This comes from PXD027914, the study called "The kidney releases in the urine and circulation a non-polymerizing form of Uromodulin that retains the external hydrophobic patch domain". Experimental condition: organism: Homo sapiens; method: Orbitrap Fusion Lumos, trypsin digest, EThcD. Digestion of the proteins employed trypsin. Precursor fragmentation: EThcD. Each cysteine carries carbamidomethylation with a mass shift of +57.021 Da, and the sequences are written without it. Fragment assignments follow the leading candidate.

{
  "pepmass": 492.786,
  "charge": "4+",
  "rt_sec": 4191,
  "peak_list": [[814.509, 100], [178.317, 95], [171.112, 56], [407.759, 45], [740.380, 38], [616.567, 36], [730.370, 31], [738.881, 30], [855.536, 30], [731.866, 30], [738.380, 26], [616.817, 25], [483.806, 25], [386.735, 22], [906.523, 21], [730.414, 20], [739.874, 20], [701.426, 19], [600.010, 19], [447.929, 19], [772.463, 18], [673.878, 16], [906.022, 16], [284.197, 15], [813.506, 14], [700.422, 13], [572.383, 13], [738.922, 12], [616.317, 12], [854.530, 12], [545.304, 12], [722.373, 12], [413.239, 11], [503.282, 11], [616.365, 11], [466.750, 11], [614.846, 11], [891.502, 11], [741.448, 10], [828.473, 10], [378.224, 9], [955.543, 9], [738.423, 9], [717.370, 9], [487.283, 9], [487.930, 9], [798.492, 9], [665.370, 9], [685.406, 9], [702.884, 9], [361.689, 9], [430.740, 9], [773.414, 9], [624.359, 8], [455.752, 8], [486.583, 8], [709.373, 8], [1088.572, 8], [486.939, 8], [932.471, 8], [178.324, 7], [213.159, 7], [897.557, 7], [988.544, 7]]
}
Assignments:
466.750  y8++
600.010  y16+++
614.846  z11++
665.370  z12++
891.502  z16++
171.112  b2
741.448  c7
854.530  c8
906.022  c17++
906.523  c17++ isotope
Leading candidate: VAEPLITLAKTDSLANRR (90%)
Chemical formula: C85H150N26O27
Intensity explained: 15%
Backbone bonds with an ion: 6 of 17
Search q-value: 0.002
Observed mass: 1967.115 Da
Order taken from the database: V1-A2, E3-I6, A9-K10, T11-R17
Likely interfering peptide: AVLETPLLK [z=2] - b3 284.197, b4 413.239, y6 700.422, y7 813.506